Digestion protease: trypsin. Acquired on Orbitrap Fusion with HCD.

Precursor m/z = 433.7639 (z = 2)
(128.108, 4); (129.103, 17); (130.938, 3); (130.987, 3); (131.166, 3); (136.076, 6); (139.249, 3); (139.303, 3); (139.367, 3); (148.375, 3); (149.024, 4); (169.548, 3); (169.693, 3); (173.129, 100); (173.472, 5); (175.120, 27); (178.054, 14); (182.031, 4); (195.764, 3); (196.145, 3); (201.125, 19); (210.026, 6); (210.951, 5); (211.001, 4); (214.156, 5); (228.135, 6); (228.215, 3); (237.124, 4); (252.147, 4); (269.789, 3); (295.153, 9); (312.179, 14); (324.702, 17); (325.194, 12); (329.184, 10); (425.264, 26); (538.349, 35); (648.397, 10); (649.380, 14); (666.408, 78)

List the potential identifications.
TVQIIHR, 99%

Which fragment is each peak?
y1 +R 175.120
y2 +H 312.179
y3 +I 425.264
y4 +I 538.349
y5 +Q 666.408
b2 +TV 201.125
b3 +Q 329.184
y2-NH3 295.153
y5-NH3 649.380
y5-NH3++ 325.194
a2 173.129
int VQ 228.135

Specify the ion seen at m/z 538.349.
m/z 538.349 is labelled y4, which refers to the last 4 residues (IIHR), charge 1+.